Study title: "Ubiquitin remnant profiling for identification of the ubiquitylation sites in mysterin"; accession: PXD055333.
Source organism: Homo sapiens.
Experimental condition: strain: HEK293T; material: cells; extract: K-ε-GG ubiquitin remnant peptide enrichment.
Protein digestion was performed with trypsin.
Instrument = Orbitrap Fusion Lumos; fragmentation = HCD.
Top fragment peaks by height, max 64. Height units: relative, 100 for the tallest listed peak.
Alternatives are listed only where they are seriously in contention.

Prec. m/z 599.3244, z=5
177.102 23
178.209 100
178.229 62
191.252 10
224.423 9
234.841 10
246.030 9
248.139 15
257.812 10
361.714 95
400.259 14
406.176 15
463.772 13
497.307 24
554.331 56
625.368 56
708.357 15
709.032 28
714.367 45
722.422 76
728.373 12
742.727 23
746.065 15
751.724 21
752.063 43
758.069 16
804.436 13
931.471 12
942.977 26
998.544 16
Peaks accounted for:
400.259 → y4
497.307 → y5
554.331 → y6
625.368 → y7
722.422 → y8
361.714 → y8 2+
406.176 → b3-NH3
248.139 → a2
Likeliest peptide: QFFLQFHFKMEKPPAPPSLPAGPPGVK (prob. 0.60)